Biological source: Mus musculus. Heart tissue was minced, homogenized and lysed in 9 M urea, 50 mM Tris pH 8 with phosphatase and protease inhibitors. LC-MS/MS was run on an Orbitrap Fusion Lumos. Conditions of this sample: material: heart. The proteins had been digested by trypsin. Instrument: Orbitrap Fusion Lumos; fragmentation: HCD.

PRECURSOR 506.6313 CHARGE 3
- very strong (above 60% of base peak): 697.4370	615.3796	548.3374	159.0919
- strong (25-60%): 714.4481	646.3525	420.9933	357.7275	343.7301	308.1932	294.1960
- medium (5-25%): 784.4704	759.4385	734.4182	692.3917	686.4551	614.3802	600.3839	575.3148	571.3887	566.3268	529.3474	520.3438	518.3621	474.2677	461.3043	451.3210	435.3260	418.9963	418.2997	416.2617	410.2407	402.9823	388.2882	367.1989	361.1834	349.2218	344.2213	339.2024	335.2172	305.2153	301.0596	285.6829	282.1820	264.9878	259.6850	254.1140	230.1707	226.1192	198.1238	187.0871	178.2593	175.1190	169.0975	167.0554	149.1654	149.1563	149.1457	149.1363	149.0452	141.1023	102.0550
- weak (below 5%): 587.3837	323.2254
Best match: DK(+304.21)WSPALQIR [0.99]
Chemical formula: C63[13C]7H113N17[15N]2O18 | Calculated monoisotopic mass: 1516.8687 Da | Backbone bonds with an ion: 7 of 9 | Protein match: Ubiquitin-conjugating enzyme E2 N (Ube2n, P61089) | Position in protein: 93-102 | Taxon: Mus musculus | Neutral mass: 1516.872 Da | Residues whose order the peaks leave open: D1-K2, Q8-I9
Fragment matches: immonium W at 159.0919, y1 at 175.1190, int. PAL at 282.1820, tag ion at 305.2153, y6^2+ at 349.2218, int. PALQ at 410.2407, y3 at 416.2617, a2 at 520.3438, y4 at 529.3474, b2 at 548.3374, y5 at 600.3839, y6 at 697.4370, b3 at 734.4182, prec^2+ at 759.4385, y7 at 784.4704